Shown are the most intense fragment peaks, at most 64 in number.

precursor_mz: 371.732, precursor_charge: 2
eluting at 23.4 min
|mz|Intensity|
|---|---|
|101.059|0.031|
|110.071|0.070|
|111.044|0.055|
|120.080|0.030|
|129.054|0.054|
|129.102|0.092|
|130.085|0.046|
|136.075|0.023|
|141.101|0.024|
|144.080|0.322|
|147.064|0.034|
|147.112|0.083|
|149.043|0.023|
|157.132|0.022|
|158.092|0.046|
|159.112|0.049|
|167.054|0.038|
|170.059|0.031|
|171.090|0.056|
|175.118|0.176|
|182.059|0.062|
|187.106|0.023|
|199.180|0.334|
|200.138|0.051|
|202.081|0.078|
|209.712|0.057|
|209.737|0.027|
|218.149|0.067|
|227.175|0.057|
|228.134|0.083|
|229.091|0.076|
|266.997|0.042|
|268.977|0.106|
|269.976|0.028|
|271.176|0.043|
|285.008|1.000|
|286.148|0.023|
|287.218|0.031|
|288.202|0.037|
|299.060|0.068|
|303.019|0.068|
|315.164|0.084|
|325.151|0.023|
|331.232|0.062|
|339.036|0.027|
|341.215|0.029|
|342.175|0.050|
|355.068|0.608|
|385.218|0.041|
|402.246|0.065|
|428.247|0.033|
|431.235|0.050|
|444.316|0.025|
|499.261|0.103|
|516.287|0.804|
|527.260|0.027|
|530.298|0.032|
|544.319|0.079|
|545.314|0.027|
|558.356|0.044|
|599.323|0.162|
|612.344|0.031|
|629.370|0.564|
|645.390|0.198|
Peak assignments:
175.118 → y(1)
288.202 → y(2)
402.246 → y(3)
516.287 → y(5)
629.370 → y(6)
227.175 → b(2)
341.215 → b(4)
158.092 → y(1)-NH3
271.176 → y(2)-NH3
385.218 → y(3)-NH3
499.261 → y(5)-NH3
612.344 → y(6)-NH3
199.180 → a(2)
228.134 → int LGG
229.091 → int GGN
342.175 → int LGGN
Interpretation: LLGGNIR (prob. 95%)
Calculated mass: 741.4497 Da
Matched intensity: 37%
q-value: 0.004
Protein: long-chain-fatty-acid--CoA ligase (Acsl3, A0A1U8BPS4)
Position in protein: 440-446
Species: Mesocricetus auratus
Precursor neutral mass: 741.449 Da
Residues whose order the peaks leave open: none

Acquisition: Proteolytic enzyme: trypsin. The instrument was Q Exactive HF.